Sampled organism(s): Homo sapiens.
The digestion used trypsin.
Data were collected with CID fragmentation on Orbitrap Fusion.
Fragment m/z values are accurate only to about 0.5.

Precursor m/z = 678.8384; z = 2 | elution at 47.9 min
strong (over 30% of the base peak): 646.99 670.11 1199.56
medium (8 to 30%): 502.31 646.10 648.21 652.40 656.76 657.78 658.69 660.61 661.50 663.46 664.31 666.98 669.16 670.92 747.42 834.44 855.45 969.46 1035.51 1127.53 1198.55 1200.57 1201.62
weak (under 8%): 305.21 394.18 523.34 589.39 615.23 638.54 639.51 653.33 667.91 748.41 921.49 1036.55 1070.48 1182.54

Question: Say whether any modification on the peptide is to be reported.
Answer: Yes. Present: a TMT 6/10/11-plex tag on the N-terminus.

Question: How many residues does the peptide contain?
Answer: The peptide has 11 residues.

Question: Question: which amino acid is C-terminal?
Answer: Arginine, written R.

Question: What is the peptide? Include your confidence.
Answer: [TMT6plex]-GTNSSASSNFR
Posterior probability: 0.99
Lower-ranked matches: none

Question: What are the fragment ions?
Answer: 305.21 (y2-NH3), 502.31 (b3), 523.34 (y4), 589.39 (b4), 670.11 (precursor-H2O^2), 747.42 (b6), 834.44 (b7), 855.45 (y8), 921.49 (b8), 969.46 (y9), 1035.51 (b9), 1036.55 (b9 iso1), 1070.48 (y10), 1182.54 (b10)

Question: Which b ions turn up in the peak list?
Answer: b3, b4, b6, b7, b8, b9 and b10.